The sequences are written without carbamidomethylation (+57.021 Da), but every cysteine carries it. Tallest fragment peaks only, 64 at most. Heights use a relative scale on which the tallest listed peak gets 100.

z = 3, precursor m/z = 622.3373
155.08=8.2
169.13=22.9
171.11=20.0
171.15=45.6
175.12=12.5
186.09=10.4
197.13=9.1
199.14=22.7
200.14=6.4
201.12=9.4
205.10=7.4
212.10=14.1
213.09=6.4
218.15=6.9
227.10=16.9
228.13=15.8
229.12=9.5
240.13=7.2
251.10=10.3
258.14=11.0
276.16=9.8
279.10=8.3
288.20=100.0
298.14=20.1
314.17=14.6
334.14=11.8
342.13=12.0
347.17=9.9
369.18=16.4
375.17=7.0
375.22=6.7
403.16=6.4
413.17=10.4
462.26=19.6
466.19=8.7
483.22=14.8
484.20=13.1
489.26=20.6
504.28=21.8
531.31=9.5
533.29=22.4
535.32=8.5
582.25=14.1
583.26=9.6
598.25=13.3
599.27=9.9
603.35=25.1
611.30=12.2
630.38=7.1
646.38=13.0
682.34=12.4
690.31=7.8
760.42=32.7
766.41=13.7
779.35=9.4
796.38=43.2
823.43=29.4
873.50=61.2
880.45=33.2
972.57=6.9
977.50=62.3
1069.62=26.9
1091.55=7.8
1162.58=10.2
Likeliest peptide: VVDPEAANPVLNLASVEK (firm)
Formula: C82H137N21O28
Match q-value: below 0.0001
Source protein: Succinate dehydrogenase flavoprotein subunit (sdhA, Q5LXE8)
Neutral mass: 1863.990 Da
Fragment annotation:
a2: 171.15
b2: 199.14
y2-H2O: 258.14
y2: 276.16
int(PEA): 298.14
b3: 314.17
int(DPE): 342.13
int(PEAA): 369.18
y3: 375.22
int(DPEA): 413.17
y4: 462.26
int(PEAAN): 483.22
y5: 533.29
y10++: 535.32
b6: 611.30
y6: 646.38
b7: 682.34
y7: 760.42
b8-NH3: 779.35
b8: 796.38
y8: 873.50
y9: 972.57
y10: 1069.62
Looks chimeric with: AVFGESIANPGGYVTDIR [z=3] - b2 171.11, y1 175.12, y2 288.20, y4 504.28, y5 603.35, y6 766.41, y7 823.43, y8 880.45, y9 977.50, y10 1091.55, y11 1162.58

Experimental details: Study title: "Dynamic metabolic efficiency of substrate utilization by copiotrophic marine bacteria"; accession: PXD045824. The study's record names Alteromonas macleodii and Ruegeria pomeroyi DSS-3. Sample conditions: strain: DSS-3; material: cells; medium: acetate. Enzymatic digestion was performed using trypsin. Which instrument? Orbitrap Fusion.